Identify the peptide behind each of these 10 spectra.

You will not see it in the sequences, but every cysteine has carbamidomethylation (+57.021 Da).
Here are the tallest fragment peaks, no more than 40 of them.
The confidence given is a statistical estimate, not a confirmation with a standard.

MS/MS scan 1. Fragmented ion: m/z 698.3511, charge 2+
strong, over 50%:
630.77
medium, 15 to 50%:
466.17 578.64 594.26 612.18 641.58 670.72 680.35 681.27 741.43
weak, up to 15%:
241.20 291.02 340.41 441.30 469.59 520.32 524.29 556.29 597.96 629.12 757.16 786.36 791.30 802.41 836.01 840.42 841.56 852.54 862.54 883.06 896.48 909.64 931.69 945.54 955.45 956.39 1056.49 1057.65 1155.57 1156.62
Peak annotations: y4+ = 466.17 | y5+ = 594.26 | y6+ = 741.43 | y7+ = 840.42 | y8+ = 955.45 | y9+ = 1056.49 | y10+ = 1155.57 | y10++ = 578.64 | b2+ = 241.20 | b3+ = 340.41 | b4+ = 441.30 | b5+ = 556.29 | b7+ = 802.41
Sequence: (+26)-TIVTDVFQGSM(ox)R
Reliability: good
Bonds covered: 7 of 11

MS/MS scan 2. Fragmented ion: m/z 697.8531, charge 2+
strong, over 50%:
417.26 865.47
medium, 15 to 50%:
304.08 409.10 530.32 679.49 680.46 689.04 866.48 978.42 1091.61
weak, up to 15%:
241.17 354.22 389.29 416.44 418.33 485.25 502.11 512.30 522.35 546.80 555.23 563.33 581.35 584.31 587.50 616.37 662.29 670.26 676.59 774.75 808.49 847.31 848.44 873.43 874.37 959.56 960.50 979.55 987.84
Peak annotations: y3+ = 409.10 | y4+ = 522.35 | y6++ = 354.22 | y7+ = 808.49 | y8+ = 865.47 | y9+ = 978.42 | y10+ = 1091.61 | b2+ = 304.08 | b3+ = 417.26 | b4+ = 530.32 | b5+ = 587.50 | b8+ = 873.43 | y8-H2O+ = 847.31 | y9-H2O+ = 960.50 | b4-H2O+ = 512.30 | b6-H2O+ = 670.26 | a3+ = 389.29 | p-H2O++ = 689.04 | b3+ isotope = 418.33 | y8+ isotope = 866.48 | b8+ isotope = 874.37 | y9+ isotope = 979.55
Sequence: (+26)-YNILGTNAIM(ox)DK
Reliability: good
Bonds covered: 7 of 11

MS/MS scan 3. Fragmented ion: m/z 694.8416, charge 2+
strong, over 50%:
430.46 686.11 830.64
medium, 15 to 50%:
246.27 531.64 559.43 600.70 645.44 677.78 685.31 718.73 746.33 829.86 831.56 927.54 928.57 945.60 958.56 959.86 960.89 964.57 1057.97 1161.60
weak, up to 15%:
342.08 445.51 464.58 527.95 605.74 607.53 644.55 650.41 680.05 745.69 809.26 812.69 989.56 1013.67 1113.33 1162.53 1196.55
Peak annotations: y5+ = 531.64 | y6+ = 644.55 | y8+ = 830.64 | y9+ = 959.86 | y11+ = 1161.60 | b4+ = 430.46 | b5+ = 559.43 | b7+ = 745.69 | b9+ = 945.60 | y8-H2O+ = 812.69 | b9-H2O+ = 927.54 | b9-NH3+ = 928.57 | p-H2O++ = 686.11 | y8+ isotope = 831.56 | y11+ isotope = 1162.53
Sequence: ARSDEGQ(deam)LSPATR
Reliability: good
Bonds covered: 6 of 12

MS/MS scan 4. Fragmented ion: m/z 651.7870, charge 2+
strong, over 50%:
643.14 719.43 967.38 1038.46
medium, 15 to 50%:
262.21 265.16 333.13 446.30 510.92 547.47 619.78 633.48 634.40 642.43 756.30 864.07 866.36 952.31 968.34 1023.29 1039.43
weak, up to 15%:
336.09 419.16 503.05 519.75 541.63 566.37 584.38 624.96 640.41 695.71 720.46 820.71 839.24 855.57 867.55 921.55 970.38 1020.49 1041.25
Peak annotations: y2+ = 262.21 | y3+ = 333.13 | y4+ = 446.30 | y5+ = 547.47 | y7+ = 719.43 | y8+ = 866.36 | y9+ = 967.38 | y10+ = 1038.46 | y10++ = 519.75 | b2+ = 265.16 | b3+ = 336.09 | b5+ = 584.38 | b7+ = 756.30 | b9+ = 970.38 | b10+ = 1041.25 | y10-H2O+ = 1020.49 | b4-H2O+ = 419.16 | b5-H2O+ = 566.37 | b8-H2O+ = 839.24 | b9-H2O+ = 952.31 | p-H2O++ = 643.14 | y7+ isotope = 720.46 | y8+ isotope = 867.55 | y9+ isotope = 968.34 | y10+ isotope = 1039.43
Sequence: TM(diox)ATM(ox)GDTLASR
Reliability: good
Bonds covered: 8 of 11

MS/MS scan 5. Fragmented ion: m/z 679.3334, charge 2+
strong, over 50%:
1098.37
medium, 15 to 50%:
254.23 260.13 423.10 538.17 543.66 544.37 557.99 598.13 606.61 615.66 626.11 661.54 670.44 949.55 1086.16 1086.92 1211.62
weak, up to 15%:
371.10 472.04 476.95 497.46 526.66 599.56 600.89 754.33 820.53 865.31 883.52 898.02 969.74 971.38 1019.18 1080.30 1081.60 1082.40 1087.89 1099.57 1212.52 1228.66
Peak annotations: y2+ = 260.13 | y7+ = 820.53 | y8+ = 949.55 | y9++ = 543.66 | y10++ = 615.66 | b4+ = 538.17 | b9+ = 1098.37 | b10+ = 1211.62 | y3-H2O+ = 371.10 | b2-H2O+ = 254.23 | b7-NH3+ = 865.31 | b9-H2O+ = 1080.30 | b10++ or y10-H2O++ = 606.61 | p-H2O++ = 670.44 | b10+ isotope = 1212.52
Sequence: KE(me)HEQTDSEIK
Reliability: good
Bonds covered: 6 of 10

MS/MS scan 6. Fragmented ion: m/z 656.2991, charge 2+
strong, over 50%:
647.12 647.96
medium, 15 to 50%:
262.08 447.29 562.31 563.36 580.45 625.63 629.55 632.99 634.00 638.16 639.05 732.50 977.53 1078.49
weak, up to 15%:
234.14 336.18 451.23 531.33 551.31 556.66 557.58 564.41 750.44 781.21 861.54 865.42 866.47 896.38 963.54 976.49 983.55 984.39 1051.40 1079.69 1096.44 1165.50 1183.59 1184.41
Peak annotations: y2+ = 234.14 | y5+ = 551.31 | y7+ = 781.21 | y8+ = 896.38 | y9+ = 983.55 | y10+ = 1096.44 | y11+ = 1183.59 | b5+ = 531.33 | b9+ = 963.54 | b10+ = 1078.49 | y4-NH3+ = 447.29 | p-H2O++ = 647.12 | y11+ isotope = 1184.41
Sequence: KSLSDSE(me)SDDSK
Reliability: good
Bonds covered: 8 of 11

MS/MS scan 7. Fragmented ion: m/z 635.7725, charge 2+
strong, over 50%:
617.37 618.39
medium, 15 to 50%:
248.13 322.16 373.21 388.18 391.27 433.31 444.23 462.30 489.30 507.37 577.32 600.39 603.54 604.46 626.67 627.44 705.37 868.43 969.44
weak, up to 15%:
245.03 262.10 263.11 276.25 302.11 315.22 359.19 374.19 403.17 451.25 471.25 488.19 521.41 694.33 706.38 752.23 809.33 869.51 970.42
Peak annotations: y2+ = 262.10 | y3+ = 391.27 | y4+ = 462.30 | y5+ = 577.32 | y6+ = 705.37 | y7+ = 868.43 | y8+ = 969.44 | b2+ = 302.11 | b3+ = 403.17 | b5+ = 694.33 | b6+ = 809.33 | y3-H2O+ = 373.21 | y4-H2O+ = 444.23 | p-H2O++ = 626.67 | y6+ isotope = 706.38 | y7+ isotope = 869.51 | y8+ isotope = 970.42
Sequence: (+26)-M(ox)QTYQDAESR
Reliability: good
Bonds covered: 7 of 9

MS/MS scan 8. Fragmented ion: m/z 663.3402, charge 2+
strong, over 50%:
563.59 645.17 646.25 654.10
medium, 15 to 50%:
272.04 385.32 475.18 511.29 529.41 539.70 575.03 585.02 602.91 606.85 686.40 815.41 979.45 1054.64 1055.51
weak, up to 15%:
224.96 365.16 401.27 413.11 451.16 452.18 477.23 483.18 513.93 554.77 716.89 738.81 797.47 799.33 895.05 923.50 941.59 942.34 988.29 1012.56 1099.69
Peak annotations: y2+ = 272.04 | y3+ = 385.32 | y5+ = 585.02 | y6+ = 686.40 | y7+ = 815.41 | y9++ = 563.59 | y10++ = 606.85 | b4+ = 511.29 | b8+ = 941.59 | b9+ = 1054.64 | y7-H2O+ = 797.47 | b8-H2O+ = 923.50 | a4+ = 483.18 | p-H2O++ = 654.10 | b9+ isotope = 1055.51
Sequence: LSFYETGE(me)IPR
Reliability: good
Bonds covered: 7 of 10

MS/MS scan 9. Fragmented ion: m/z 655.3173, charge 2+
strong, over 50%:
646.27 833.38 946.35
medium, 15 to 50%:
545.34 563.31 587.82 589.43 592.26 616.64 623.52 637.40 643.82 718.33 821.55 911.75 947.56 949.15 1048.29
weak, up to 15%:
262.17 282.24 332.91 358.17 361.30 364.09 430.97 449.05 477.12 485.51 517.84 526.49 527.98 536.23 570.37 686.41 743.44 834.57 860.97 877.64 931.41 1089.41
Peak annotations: y2+ = 262.17 | y3+ = 361.30 | y5+ = 589.43 | y6+ = 718.33 | y7+ = 833.38 | y8+ = 946.35 | y9+ = 1089.41 | y9++ = 545.34 | b3+ = 364.09 | b4+ = 477.12 | b5+ = 592.26 | b8+ = 949.15 | b9+ = 1048.29 | y9-H2O++ = 536.23 | b8-H2O+ = 931.41 | a4+ = 449.05 | p-H2O++ = 646.27 | y7+ isotope = 834.57
Sequence: GYE(me)IDEDIVSR
Reliability: good
Bonds covered: 7 of 10

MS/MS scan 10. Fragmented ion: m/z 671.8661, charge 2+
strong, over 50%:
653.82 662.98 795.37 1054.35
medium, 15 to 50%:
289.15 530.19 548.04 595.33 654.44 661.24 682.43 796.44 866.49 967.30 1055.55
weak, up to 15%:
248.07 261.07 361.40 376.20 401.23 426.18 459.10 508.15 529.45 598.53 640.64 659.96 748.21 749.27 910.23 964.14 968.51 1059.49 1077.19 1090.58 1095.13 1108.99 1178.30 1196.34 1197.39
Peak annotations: y2+ = 248.07 | y4+ = 508.15 | y5+ = 595.33 | y6+ = 682.43 | y7+ = 795.37 | y8+ = 866.49 | y9+ = 967.30 | y10+ = 1054.35 | b2+ = 289.15 | b3+ = 376.20 | b5+ = 548.04 | b6+ = 661.24 | b7+ = 748.21 | b11+ = 1196.34 | b4-H2O+ = 459.10 | b5-H2O+ = 530.19 | b9-H2O+ = 964.14 | b11-H2O+ = 1178.30 | a2+ = 261.07 | p-H2O++ = 662.98 | b7+ isotope = 749.27 | y7+ isotope = 796.44 | y10+ isotope = 1055.55 | b11+ isotope = 1197.39
Sequence: (+26)-VYSTALSSFLTK
Reliability: good
Bonds covered: 9 of 11

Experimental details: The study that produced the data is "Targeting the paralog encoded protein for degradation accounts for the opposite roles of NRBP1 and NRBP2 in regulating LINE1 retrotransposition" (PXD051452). In terms of species, the sample is from Homo sapiens. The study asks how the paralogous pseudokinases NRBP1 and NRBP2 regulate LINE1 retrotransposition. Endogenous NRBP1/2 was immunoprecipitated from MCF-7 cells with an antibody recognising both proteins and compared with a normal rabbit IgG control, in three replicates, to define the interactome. The protease used was trypsin. Fragments were measured at unit resolution, so match them within 0.5 m/z.